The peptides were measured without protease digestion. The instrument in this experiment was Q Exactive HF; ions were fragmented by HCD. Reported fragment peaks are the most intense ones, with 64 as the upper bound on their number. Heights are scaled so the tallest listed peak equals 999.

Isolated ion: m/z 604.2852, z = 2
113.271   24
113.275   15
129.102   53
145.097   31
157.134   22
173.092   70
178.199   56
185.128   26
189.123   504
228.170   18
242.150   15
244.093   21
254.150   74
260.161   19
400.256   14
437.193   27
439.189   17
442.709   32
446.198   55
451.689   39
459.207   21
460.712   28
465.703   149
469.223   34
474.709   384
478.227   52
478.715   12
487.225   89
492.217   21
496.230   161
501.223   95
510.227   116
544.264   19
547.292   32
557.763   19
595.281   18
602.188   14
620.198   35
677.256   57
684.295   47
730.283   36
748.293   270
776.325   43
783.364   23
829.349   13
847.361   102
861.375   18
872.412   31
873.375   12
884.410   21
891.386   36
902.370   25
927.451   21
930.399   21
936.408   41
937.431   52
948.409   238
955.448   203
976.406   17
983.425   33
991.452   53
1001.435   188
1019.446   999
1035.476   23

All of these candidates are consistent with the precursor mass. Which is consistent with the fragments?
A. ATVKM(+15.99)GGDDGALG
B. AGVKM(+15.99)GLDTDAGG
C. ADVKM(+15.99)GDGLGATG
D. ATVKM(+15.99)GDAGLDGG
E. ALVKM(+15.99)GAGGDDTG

A, which is ATVKM(+15.99)GGDDGALG. The counts of b and y ions that match are 13 for A, 0 for B, 0 for C, 5 for D and 1 for E.

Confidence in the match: very high
Peaks accounted for: 145.097 = a2+; 157.134 = internal AL-CO; 173.092 = b2+; 185.128 = internal AL; 189.123 = y2+; 228.170 = internal VK; 242.150 = y3-H2O+; 244.093 = internal DGA; 254.150 = b3-H2O+; 260.161 = y3+; 400.256 = b4+; 437.193 = b9-H2O++; 446.198 = b9++; 465.703 = b10-H2O++; 474.709 = b10++; 501.223 = b11-H2O++; 510.227 = b11++; 547.292 = b5+; 557.763 = b12-H2O++; 595.281 = precursor-H2O++; 872.412 = y10-CH4SO+; 873.375 = b9-H2O+; 884.410 = b10-CH4SO+; 891.386 = b9+; 930.399 = b10-H2O+; 936.408 = y10+; 948.409 = b10+; 955.448 = b11-CH4SO+; 991.452 = a11+; 1001.435 = b11-H2O+; 1019.446 = b11+; 1035.476 = y11+